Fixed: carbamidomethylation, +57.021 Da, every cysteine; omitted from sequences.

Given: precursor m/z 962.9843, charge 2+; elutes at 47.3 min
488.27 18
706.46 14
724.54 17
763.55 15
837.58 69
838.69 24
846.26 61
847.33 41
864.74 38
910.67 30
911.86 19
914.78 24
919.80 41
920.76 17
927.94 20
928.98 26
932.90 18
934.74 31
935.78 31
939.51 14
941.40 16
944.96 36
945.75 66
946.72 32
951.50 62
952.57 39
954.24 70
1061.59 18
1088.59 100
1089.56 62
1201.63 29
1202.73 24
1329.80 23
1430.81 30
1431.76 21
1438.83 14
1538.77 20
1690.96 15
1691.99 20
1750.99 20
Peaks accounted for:
mz,ion
488.27,y4
763.55,y6
951.50,y8
1088.59,y9
1201.63,y10
1329.80,y11
1430.81,y12
1690.96,y14
846.26,y14++
914.78,y15++
724.54,b6
837.58,b7
1061.59,b9
1538.77,b13
1750.99,b15
706.46,b6-H2O
954.24,p-H2O++
838.69,b7 iso1
952.57,y8 iso1
1089.56,y9 iso1
1202.73,y10 iso1
1431.76,y12 iso1
Suggested sequence: PHFLTQLHSTFQTPDR
Reliability: very high
Formula: C87H129N25O25; Monoisotopic mass: 1923.9591 Da; Matched intensity: 60%; Residues whose order the peaks leave open: F3-L4, F11-Q12, P14-D15

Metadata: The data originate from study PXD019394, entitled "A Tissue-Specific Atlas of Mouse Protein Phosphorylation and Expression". The material is from Mus musculus. Sample details: run type: fraction series; material: brain; extract: whole proteome, in-gel tryptic digest; fraction: 6. Digestion was done with trypsin. Spectra were recorded on LTQ Orbitrap using CID fragmentation. Fragment m/z values are accurate only to about 0.5.